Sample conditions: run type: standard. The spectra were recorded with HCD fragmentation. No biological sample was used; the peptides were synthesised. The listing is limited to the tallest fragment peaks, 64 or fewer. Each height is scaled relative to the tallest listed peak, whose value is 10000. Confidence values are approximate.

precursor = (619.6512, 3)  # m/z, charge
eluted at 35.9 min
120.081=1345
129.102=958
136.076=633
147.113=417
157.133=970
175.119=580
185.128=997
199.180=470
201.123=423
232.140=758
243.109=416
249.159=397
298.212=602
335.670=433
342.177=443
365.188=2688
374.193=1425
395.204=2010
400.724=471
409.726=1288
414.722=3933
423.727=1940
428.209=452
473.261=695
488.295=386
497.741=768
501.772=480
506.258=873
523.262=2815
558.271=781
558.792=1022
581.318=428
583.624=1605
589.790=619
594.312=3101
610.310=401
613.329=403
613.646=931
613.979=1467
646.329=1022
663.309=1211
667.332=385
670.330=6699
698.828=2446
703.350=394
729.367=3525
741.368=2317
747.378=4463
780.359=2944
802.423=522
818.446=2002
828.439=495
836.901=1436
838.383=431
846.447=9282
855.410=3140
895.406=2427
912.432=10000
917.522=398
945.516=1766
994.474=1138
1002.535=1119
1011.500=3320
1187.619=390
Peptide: PRFSSATVVGNAFQYGR 99%
Modified residues: none
Formula: C83H125N25O24
Precursor error: -0.6 ppm
Share of listed intensity explained: 81%
Residues whose order the peaks leave open: P1-A6
Explained peaks:
m/z 912.43: y8
m/z 846.45: b8
m/z 670.33: y5
m/z 747.38: b7
m/z 414.72: b8-H2O++
m/z 729.37: b7-H2O
m/z 1011.50: y9
m/z 855.41: y7
m/z 594.31: b12++
m/z 523.26: y4
m/z 365.19: b7-H2O++
m/z 895.41: y8-NH3
m/z 741.37: y6
m/z 395.20: y3
m/z 818.45: a8
m/z 423.73: b8++
m/z 945.52: b9
m/z 613.98: p-NH3+++
m/z 374.19: b7++
m/z 120.08: immonium F
m/z 994.47: y9-NH3
m/z 1002.54: b10
m/z 646.33: b6
m/z 558.79: b11++
m/z 613.65: p-H2O+++
m/z 506.26: y9++
m/z 558.27: b5-NH3
m/z 497.74: y9-NH3++
m/z 232.14: y2
m/z 473.26: b9++
m/z 136.08: immonium Y
m/z 175.12: y1
m/z 828.44: b8-H2O
m/z 501.77: b10++
m/z 428.21: y7++
m/z 342.18: internal VGNA
m/z 335.67: y5++
m/z 838.38: y7-NH3
m/z 201.12: internal TV
m/z 243.11: internal GNA
m/z 917.52: a9
m/z 1187.62: b12